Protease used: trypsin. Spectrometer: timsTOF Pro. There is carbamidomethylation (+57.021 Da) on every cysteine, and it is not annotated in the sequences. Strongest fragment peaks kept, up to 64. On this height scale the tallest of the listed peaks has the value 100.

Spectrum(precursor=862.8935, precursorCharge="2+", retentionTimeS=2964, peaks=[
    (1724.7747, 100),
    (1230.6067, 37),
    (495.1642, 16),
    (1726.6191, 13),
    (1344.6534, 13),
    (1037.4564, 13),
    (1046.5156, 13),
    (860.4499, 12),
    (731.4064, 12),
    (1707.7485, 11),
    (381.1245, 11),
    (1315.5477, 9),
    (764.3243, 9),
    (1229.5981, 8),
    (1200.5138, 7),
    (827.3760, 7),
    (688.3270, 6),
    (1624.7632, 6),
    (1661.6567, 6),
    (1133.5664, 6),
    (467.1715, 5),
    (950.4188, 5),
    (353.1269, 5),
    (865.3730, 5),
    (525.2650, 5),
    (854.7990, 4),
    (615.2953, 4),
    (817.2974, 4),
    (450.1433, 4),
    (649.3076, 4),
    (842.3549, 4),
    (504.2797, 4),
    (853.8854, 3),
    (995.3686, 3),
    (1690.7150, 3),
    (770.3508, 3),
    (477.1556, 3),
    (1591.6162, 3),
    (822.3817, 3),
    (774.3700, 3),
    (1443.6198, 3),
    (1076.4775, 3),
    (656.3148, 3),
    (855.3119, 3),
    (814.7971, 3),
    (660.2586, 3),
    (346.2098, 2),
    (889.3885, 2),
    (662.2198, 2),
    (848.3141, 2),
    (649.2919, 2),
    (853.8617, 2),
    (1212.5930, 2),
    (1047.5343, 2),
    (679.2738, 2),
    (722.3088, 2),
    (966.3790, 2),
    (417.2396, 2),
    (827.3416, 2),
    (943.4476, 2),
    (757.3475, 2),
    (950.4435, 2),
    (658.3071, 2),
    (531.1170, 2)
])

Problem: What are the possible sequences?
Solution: APLQDYSSVDCGLGDK
Confidence in the match: confident, 99%
Could also be: -

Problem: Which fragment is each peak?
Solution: b5 (525.2650), y6 (649.2919), b6 (688.3270), y13++ (722.3088), b7-H2O (757.3475), y7 (764.3243), y15++ (827.3760), precursor-H2O++ (853.8854), b9-H2O (943.4476), y9 (950.4188), y10 (1037.4564), b10 (1076.4775), y11 (1200.5138), y12 (1315.5477), y13 (1443.6198), precursor (1724.7747)

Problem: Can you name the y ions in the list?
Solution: y6, y7, y9, y10, y11, y12, y13 and y15.

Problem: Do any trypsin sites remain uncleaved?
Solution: It has none.

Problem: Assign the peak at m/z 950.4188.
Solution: The m/z 950.4188 peak is y9, meaning the last 9 residues (SVDCGLGDK), charge 1+.